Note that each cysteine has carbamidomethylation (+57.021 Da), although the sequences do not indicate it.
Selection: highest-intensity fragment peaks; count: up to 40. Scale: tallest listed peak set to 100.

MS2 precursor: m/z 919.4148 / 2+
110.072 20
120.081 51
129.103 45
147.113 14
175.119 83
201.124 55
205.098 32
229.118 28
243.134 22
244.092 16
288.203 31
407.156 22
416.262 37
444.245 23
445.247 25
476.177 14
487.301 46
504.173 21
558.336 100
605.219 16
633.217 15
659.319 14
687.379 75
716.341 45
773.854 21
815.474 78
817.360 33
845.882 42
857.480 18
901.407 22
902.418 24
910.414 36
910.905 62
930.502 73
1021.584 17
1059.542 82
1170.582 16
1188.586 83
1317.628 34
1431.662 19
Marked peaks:
| m/z | ion |
|---|---|
| 558.34 | y5 |
| 175.12 | y1 |
| 1188.59 | y10 |
| 1059.54 | y9 |
| 815.47 | y7 |
| 687.38 | y6 |
| 930.50 | y8 |
| 910.91 | p-NH3²⁺ |
| 120.08 | F immonium |
| 487.30 | y4 |
| 716.34 | y12²⁺ |
| 845.88 | y15²⁺ |
| 416.26 | y3 |
| 910.41 | p-H2O²⁺ |
| 1317.63 | y11 |
| 205.10 | b2 |
| 288.20 | y2 |
| 407.16 | b4 |
| 504.17 | b5-NH3 |
| 773.85 | y13²⁺ |
| 1431.66 | y12 |
| 1170.58 | y10-H2O |
| 244.09 | internal-NE |
| 633.22 | b6-NH3 |
| 659.32 | y11²⁺ |
Peptide: FGSDNEEEDKEAAQLR - near certain, 99%
PTMs: none; Elemental formula: C75H116N22O32; Precursor error: +1.3 ppm; Organism: Homo sapiens; Observed mass: 1836.815 Da

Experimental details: The sample comes from Homo sapiens. Recorded for this sample: material: liver tissue; method: LC-MS/MS, Q Exactive HF. These are HCD spectra.